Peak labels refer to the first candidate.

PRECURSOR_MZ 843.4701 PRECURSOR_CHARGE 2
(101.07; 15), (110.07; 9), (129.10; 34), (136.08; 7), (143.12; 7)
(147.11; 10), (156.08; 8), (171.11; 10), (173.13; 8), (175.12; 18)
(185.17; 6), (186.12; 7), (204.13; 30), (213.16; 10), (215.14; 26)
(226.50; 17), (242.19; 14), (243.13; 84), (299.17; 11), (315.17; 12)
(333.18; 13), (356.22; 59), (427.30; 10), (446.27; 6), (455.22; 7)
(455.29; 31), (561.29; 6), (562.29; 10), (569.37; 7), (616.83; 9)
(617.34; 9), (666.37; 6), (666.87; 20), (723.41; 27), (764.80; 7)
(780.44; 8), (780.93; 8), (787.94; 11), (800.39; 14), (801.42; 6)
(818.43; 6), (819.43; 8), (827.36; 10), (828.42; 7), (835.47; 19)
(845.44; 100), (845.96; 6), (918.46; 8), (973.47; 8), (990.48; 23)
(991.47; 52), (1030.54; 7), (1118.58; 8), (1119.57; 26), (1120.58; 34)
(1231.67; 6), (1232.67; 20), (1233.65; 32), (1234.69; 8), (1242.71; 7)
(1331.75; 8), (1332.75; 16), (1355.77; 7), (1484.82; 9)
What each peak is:
147.11	y1
204.13	y2
333.18	y3
446.27	y4
561.29	y5
818.43	y7
990.48	y9
1118.58	y10
1231.67	y11
243.13	b2
356.22	b3
455.29	b4
129.10	y1-H2O
186.12	y2-H2O
315.17	y3-H2O
215.14	a2
427.30	a4
Putative peptide: LEIVLKGDEKDLEGK
How sure: 0.99
Mods: none
Elemental formula: C74H128N18O26
Mass error: +0.6 ppm
Intensity explained: 35%
Cleavages seen: 11 of 14
Protein match: Elongation factor 2 (EFT1, P32324)
Location: 303-317
Order not shown by the fragments: L1-E2, G7-D8, E9-K10

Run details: Species of origin: Saccharomyces cerevisiae. Conditions of this sample: strain: W303 background; material: cell extract immunoprecipitate; time: mid S-phase; extract: IgG immunoprecipitation, gel lane cut into 40 slices. Protein digestion was performed with trypsin. MS instrument: Orbitrap Exploris 480.